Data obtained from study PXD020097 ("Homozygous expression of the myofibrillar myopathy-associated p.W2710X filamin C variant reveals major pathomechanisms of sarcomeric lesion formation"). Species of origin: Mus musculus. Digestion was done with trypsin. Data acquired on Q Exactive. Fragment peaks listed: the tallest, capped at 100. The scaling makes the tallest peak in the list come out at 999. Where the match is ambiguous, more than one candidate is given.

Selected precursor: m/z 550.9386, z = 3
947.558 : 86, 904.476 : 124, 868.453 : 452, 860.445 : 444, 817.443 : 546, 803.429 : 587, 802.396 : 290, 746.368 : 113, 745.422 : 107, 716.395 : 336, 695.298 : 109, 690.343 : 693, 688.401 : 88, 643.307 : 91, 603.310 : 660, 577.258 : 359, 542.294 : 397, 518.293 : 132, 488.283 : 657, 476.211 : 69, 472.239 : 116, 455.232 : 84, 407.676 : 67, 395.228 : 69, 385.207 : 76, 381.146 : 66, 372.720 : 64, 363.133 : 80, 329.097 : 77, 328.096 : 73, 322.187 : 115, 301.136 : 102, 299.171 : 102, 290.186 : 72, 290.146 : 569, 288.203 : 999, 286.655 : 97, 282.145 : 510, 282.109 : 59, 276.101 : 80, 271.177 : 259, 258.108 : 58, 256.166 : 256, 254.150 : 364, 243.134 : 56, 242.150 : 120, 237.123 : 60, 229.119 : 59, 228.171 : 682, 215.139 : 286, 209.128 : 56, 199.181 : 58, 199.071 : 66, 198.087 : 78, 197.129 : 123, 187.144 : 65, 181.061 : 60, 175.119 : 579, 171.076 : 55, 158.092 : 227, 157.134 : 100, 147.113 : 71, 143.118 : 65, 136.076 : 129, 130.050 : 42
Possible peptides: {"[+57.0215]-VVESM[+15.9949]QSTLDAEIR": "70%", "another sequence or form": "30%"}
Annotation: 175.119 [y1], 288.203 [y2], 209.128 [y3++], 488.283 [y4], 603.310 [y5], 716.395 [y6], 817.443 [y7], 904.476 [y8], 256.166 [b2], 385.207 [b3], 472.239 [b4], 158.092 [y1-NH3], 271.177 [y2-NH3], 228.171 [a2], 187.144 [int. TL-CO], 197.129 [int. TL-H2O], 215.139 [int. TL], 229.119 [int. VE], 243.134 [int. EI], 276.101 [int. M[+15.9949]Q], 363.133 [int. SM[+15.9949]Q]